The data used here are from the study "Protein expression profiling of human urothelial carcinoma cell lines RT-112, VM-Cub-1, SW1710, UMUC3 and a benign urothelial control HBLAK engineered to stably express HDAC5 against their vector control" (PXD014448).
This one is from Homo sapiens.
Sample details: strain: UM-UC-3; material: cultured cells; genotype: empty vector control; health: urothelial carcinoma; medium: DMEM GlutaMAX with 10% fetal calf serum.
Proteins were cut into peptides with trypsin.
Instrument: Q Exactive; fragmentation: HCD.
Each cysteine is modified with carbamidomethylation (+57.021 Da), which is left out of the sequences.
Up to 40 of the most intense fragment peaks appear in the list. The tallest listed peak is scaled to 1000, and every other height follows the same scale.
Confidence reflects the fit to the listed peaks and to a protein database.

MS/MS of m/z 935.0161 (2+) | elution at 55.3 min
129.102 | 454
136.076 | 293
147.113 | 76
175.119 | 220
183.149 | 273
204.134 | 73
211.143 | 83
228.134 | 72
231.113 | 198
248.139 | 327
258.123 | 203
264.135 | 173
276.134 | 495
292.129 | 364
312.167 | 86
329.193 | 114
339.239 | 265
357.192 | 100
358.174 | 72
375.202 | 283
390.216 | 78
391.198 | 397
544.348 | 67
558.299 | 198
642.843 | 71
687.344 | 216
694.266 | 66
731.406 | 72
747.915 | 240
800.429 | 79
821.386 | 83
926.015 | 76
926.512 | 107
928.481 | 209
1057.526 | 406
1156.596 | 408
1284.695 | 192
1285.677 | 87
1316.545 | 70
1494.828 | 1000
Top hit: QFVPIKVEQIEAGTPGR
Est. probability: 0.99
Elemental formula: C84H137N23O25
Error: +1.1 ppm
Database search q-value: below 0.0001
Source protein: Thioredoxin reductase 1, cytoplasmic (TXNRD1, Q16881)
Protein positions: 400-416
Species: Homo sapiens
Fragment ions: 175.119 -> y1 | 183.149 -> int PI-CO | 211.143 -> int PI | 248.139 -> a2 | 258.123 -> b2-H2O | 276.134 -> b2 | 312.167 -> y3-NH3 | 329.193 -> y3 | 339.239 -> int PIK | 357.192 -> b3-H2O | 358.174 -> b3-NH3 | 375.202 -> b3 | 558.299 -> y6 | 642.843 -> y12^2+ | 687.344 -> y7 | 747.915 -> y14^2+ | 800.429 -> y8 | 926.015 -> prec-H2O^2+ | 926.512 -> prec-NH3^2+ | 928.481 -> y9 | 1057.526 -> y10 | 1156.596 -> y11 | 1284.695 -> y12 | 1494.828 -> y14